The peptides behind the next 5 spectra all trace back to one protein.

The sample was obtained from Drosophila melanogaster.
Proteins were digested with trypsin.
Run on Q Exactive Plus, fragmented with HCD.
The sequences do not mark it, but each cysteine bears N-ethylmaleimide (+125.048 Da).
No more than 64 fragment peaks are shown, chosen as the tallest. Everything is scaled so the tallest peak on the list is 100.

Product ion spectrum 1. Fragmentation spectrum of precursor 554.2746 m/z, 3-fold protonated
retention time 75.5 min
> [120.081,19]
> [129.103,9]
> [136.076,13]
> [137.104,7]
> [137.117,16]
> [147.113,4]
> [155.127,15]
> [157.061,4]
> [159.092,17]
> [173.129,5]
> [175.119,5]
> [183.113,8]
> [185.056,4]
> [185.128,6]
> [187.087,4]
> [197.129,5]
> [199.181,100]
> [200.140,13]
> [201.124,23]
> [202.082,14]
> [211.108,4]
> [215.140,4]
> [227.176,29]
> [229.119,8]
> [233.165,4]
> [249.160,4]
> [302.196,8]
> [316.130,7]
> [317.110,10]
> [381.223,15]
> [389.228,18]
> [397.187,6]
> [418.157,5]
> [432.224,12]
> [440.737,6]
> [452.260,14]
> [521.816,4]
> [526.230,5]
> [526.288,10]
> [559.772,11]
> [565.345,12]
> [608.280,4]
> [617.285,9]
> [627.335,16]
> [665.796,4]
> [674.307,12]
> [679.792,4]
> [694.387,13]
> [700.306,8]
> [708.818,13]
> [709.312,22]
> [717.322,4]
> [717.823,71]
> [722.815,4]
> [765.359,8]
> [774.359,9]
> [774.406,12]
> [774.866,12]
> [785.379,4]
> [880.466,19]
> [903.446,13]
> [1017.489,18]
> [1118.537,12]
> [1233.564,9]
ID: LLSNDTNEFTHSFK[Label:13C(6)15N(2)] - 99%
Ions assigned: Imm-F at 120.081, y1-H2O at 137.117, y1 at 155.127, LS-CO internal at 173.129, LS-H2O internal at 183.113, a2 at 199.181, LS internal at 201.124, SN internal at 202.082, b2 at 227.176, y2 at 302.196, SND internal at 317.110, y3 at 389.228, SNDT internal at 418.157, y4 at 526.288, y9++ at 559.772, y10-H2O++ at 608.280, y10++ at 617.285, y5 at 627.335, y11-NH3++ at 665.796, y11++ at 674.307, y12-H2O++ at 708.818, y12-NH3++ at 709.312, y12++ at 717.823, y13-H2O++ at 765.359, y13++ at 774.359, y6 at 774.406, y13++ M+1 at 774.866, y7 at 903.446, y8 at 1017.489, y9 at 1118.537, y10 at 1233.564

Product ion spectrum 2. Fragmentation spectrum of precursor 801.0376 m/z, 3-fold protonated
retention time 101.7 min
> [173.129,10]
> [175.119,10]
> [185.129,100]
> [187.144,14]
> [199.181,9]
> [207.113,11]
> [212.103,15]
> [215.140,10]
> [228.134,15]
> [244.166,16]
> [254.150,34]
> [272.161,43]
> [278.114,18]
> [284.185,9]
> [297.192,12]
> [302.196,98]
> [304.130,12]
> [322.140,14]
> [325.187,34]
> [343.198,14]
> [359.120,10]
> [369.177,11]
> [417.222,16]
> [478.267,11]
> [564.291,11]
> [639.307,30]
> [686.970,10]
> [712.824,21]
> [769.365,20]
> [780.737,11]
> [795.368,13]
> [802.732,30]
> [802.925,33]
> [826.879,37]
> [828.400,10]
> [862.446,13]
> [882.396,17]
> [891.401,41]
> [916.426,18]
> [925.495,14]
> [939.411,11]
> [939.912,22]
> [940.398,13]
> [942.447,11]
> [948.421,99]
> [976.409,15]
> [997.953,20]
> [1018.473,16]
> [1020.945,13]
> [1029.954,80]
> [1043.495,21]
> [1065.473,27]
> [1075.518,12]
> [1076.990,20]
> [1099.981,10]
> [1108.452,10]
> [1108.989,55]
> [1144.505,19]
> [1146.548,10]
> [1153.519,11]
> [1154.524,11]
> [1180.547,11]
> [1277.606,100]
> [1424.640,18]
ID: LASAYNEDIM[Oxidation]PHTNYTFDFK[Label:13C(6)15N(2)] - 99%
Ions assigned: b2 at 185.129, a3 at 244.166, b3-H2O at 254.150, b3 at 272.161, YN internal at 278.114, y2-H2O at 284.185, y2 at 302.196, SAY-H2O internal at 304.130, SAY internal at 322.140, b4-H2O at 325.187, b4 at 343.198, NED internal at 359.120, y3 at 417.222, y4 at 564.291, y10++ at 639.307, y11++ at 712.824, y12++ at 769.365, y13++ at 826.879, y6 at 828.400, y14-H2O++ at 882.396, y14++ at 891.401, y15-CH4SO++ at 916.426, y15-H2O++ at 939.411, y15-NH3++ at 939.912, y7 at 942.447, y15++ at 948.421, y16-CH4SO++ at 997.953, y16-H2O++ at 1020.945, y16++ at 1029.954, y8 at 1043.495, y17++ at 1065.473, y18-CH4SO++ at 1076.990, y18-H2O++ at 1099.981, y18++ at 1108.989, y19++ at 1144.505, y9 at 1180.547, y10 at 1277.606, y11 at 1424.640

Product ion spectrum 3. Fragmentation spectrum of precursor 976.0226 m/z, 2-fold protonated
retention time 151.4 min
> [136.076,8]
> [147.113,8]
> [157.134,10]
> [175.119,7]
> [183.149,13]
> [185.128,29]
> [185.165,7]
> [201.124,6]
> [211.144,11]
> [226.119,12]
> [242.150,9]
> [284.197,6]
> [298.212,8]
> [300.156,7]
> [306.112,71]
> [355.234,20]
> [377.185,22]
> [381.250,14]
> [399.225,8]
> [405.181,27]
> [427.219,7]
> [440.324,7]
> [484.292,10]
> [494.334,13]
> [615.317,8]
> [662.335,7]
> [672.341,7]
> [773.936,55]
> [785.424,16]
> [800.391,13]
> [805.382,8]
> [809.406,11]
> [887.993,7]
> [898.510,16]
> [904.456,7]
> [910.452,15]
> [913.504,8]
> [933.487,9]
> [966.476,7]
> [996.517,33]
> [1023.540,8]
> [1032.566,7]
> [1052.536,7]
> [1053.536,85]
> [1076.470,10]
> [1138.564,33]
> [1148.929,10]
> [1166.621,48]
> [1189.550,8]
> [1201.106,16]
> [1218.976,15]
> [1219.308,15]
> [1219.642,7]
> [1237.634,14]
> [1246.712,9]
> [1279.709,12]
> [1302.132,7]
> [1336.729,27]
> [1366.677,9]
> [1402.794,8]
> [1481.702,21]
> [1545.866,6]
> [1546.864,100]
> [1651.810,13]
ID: TGM[Oxidation]VPLGLLGPVSNDWLR[Label:13C(6)15N(4)] - 99%
Ions assigned: PL-CO internal at 183.149, y1 at 185.128, PL internal at 211.144, LGL internal at 284.197, y2 at 298.212, b3 at 306.112, a4 at 377.185, PLGL internal at 381.250, b4 at 405.181, y3 at 484.292, PLGLL internal at 494.334, b6 at 615.317, b7 at 672.341, y14++ at 773.936, b8 at 785.424, y6 at 800.391, b9 at 898.510, y8 at 996.517, y9 at 1053.536, y10 at 1166.621, y11 at 1279.709, y12 at 1336.729, y14 at 1546.864

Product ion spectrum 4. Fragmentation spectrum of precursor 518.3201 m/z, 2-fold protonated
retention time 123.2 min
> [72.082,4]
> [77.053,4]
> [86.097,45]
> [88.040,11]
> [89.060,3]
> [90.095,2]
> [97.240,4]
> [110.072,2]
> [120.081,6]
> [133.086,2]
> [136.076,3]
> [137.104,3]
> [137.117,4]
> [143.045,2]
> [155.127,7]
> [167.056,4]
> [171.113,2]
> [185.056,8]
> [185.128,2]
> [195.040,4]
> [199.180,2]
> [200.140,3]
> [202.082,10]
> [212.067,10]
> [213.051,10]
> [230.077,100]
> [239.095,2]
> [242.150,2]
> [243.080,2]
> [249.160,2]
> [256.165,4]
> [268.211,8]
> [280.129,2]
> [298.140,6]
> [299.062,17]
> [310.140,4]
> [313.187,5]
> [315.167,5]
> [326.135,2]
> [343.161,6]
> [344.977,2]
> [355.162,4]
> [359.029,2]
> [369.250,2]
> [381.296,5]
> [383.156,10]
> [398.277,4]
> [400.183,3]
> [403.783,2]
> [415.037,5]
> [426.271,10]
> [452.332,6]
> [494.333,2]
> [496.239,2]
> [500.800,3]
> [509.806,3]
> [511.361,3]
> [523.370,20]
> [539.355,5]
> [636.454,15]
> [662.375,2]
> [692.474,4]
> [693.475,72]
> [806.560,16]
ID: DNIGLAALLK[Label:13C(6)15N(2)] - 99%
Ions assigned: Imm-L/I at 86.097, a1 at 88.040, y1-H2O at 137.117, y1 at 155.127, IG internal at 171.113, LA internal at 185.128, a2 at 202.082, b2-H2O at 212.067, b2-NH3 at 213.051, b2 at 230.077, GLA internal at 242.150, LAA internal at 256.165, y2 at 268.211, GLAA internal at 313.187, a3 at 315.167, b3-NH3 at 326.135, b3 at 343.161, LAAL internal at 369.250, y3 at 381.296, b4-NH3 at 383.156, b4 at 400.183, y8++ at 403.783, y4 at 452.332, b5-NH3 at 496.239, precursor-NH3++ at 509.806, y5 at 523.370, y6 at 636.454, y7 at 693.475, y8 at 806.560

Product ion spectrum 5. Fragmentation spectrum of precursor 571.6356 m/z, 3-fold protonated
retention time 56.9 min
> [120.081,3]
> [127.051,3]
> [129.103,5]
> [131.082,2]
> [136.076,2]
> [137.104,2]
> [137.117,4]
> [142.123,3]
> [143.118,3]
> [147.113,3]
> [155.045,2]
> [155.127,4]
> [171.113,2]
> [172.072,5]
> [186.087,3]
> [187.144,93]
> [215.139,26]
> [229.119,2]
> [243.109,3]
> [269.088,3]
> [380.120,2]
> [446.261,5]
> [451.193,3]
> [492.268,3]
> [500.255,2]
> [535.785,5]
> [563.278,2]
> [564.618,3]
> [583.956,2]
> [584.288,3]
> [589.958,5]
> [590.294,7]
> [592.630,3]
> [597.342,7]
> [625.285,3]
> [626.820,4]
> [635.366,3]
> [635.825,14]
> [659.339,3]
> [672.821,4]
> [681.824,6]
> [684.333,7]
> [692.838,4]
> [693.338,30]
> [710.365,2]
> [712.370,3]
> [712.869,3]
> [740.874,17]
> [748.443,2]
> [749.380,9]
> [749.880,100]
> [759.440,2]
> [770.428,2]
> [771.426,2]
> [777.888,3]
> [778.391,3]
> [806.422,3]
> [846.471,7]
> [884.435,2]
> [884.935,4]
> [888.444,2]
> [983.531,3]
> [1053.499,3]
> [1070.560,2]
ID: TIIDEASHSFR[Label:13C(6)15N(4)]PGHK[Label:13C(6)15N(2)] - 99%
Ions assigned: Imm-F at 120.081, y1-H2O at 137.117, y1 at 155.127, a2 at 187.144, b2 at 215.139, ID internal at 229.119, y4 at 446.261, y8++ at 492.268, y13+++ at 500.255, y9++ at 535.785, y11-H2O++ at 626.820, y11++ at 635.825, y12-H2O++ at 684.333, y12++ at 693.338, y13-H2O++ at 740.874, y13++ at 749.880, y6 at 759.440, y14++ at 806.422, y7 at 846.471, y8 at 983.531, y9 at 1070.560

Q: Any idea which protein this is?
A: poly(A)-specific ribonuclease (twin, Q8IMX1).

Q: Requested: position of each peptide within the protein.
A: DNIGLAALLK (342-351), TIIDEASHSFRPGHK (400-414), LLSNDTNEFTHSFK (464-477), LASAYNEDIMPHTNYTFDFK (478-497), TGMVPLGLLGPVSNDWLR (508-525).

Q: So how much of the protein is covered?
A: The peptides include 77 of the 567 residues of the protein (14%).